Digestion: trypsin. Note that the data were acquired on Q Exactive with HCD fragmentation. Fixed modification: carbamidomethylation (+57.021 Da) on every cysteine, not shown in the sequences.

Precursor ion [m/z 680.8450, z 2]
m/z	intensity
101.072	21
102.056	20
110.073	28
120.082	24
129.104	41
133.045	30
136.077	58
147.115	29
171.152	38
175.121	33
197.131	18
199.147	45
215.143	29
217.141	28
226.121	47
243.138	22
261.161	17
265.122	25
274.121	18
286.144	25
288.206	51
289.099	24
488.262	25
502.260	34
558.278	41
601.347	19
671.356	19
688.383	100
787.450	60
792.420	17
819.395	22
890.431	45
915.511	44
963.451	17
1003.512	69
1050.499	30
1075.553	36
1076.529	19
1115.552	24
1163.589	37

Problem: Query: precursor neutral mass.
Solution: 1359.675 Da; that is (m/z − 1.00728) times 2.

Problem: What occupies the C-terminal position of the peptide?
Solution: R = arginine.

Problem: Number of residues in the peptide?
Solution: A total of 12 residues.

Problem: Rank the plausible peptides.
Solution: DGLCQVSLQQGR
Assignment confidence: 99%

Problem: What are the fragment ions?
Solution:
y(1) +R 175.121
y(4) +QQG 488.262
y(5) +L 601.347
y(6) +S 688.383
y(7) +V 787.450
y(8) +Q 915.511
y(9) +C 1075.553
b(3) +DGL 286.144
y(6)-NH3 671.356
immonium Q 101.072
immonium C(cam) 133.045

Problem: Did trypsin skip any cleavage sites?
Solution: It has none.

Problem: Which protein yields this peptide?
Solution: Laminin subunit alpha-5 (LAMA5, O15230), residues 3169 to 3180.